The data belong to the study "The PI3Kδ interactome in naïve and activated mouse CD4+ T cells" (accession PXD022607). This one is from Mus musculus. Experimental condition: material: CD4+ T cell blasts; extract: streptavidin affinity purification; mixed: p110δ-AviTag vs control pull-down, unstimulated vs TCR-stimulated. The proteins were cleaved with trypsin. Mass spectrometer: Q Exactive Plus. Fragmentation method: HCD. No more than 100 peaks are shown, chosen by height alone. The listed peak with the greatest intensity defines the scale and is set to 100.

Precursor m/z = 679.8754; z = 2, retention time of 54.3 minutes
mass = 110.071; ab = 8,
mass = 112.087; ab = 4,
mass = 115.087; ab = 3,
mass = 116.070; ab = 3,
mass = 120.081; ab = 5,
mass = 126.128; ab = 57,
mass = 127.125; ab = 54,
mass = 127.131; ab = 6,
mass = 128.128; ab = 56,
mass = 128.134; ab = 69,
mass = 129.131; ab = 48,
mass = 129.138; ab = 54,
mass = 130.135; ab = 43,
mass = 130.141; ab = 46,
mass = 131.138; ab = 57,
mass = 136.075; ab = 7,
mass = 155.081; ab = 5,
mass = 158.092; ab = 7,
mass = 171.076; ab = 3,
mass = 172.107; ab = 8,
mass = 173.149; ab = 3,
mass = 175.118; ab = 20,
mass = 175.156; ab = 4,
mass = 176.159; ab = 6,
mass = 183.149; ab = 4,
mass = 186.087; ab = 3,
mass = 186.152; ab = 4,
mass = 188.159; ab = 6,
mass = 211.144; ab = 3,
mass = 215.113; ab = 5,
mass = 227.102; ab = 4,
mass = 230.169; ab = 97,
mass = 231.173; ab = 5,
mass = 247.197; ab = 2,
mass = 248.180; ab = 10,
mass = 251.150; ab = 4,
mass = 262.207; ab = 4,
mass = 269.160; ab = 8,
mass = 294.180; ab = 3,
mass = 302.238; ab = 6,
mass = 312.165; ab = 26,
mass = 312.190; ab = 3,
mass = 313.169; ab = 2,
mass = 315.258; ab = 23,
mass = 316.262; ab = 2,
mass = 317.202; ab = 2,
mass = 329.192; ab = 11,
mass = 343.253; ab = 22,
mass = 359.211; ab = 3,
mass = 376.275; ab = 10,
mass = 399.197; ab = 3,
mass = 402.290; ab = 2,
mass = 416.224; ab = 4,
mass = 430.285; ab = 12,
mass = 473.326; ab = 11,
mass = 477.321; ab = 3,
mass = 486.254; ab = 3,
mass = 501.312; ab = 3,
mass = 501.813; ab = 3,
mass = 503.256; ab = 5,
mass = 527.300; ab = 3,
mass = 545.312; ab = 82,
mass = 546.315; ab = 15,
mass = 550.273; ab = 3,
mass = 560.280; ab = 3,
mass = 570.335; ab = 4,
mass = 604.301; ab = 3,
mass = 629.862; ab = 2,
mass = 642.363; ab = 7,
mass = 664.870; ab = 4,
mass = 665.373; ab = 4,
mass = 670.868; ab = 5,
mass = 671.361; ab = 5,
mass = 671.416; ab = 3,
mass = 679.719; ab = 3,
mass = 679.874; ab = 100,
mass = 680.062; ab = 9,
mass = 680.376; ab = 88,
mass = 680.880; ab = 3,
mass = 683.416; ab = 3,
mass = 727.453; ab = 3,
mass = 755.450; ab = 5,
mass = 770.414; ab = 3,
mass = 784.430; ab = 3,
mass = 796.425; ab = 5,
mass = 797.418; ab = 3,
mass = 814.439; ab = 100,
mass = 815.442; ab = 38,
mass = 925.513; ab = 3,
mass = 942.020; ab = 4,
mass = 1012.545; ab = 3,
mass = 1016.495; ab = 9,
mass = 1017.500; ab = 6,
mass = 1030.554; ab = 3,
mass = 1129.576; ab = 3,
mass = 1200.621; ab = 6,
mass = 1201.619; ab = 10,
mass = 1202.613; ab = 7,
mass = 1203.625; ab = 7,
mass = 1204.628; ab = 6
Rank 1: [TMT6plex]-ISDPLTSSPGR (99%)
Modified residues: a TMT 6/10/11-plex tag on the N-terminus
Calculated monoisotopic mass: 1357.7404 Da
Share of listed intensity explained: 85%
Precursor neutral mass: 1357.736 Da
Residues whose order the peaks leave open: P9-G10
Fragment ions:
175.118 → y1
329.192 → y3
416.224 → y4
503.256 → y5
604.301 → y6
814.439 → y8
1016.495 → y10
343.253 → b1
430.285 → b2
545.312 → b3
642.363 → b4
755.450 → b5
1030.554 → b8
158.092 → y1-17
215.113 → y2-17
312.165 → y3-17
399.197 → y4-17
796.425 → y8-18
797.418 → y8-17
527.300 → b3-18
925.513 → b7-18
1012.545 → b8-18
315.258 → a1
402.290 → a2
727.453 → a5
670.868 → p-18^2
671.361 → p-17^2
679.874 → p^2
155.081 → PG internal
183.149 → PL-28 internal
211.144 → PL internal
294.180 → PLT-18 internal
312.190 → PLT internal
486.254 → PLTSS internal
112.087 → imm R-17
230.169 → tag ion
126.128 → reporter
127.125 → reporter
127.131 → reporter
128.128 → reporter
128.134 → reporter
129.131 → reporter
129.138 → reporter
130.135 → reporter
130.141 → reporter
131.138 → reporter
231.173 → tag ion iso1
313.169 → y3-17 iso1
316.262 → a1 iso1
546.315 → b3 iso1
680.376 → p^2 iso1
680.880 → p^2 iso2
815.442 → y8 iso1
1017.500 → y10 iso1